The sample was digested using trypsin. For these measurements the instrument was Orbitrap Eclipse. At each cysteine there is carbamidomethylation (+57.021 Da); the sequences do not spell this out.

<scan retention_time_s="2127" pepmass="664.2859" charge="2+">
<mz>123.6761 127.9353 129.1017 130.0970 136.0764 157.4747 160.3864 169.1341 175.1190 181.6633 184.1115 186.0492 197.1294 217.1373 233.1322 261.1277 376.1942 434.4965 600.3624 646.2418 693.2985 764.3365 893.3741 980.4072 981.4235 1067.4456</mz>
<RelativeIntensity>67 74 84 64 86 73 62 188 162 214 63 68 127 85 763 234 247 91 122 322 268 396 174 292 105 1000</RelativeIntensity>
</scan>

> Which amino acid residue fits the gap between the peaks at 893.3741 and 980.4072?
It works out to 87.0331, which fits serine (S) (residue mass 87.0320).

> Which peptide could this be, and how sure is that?
M(+15.99)ISSEAAMDNSR 99%

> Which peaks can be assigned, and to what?
175.1190 [y1], 197.1294 [b2-CH4SO], 233.1322 [a2], 261.1277 [b2], 376.1942 [y3], 693.2985 [y6], 764.3365 [y7], 893.3741 [y8], 980.4072 [y9], 1067.4456 [y10]

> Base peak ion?
At m/z 1067.4456 the ion is y10, which denotes the last 10 residues (SSEAAMDNSR), charge 1+.

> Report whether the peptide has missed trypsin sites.
No, none.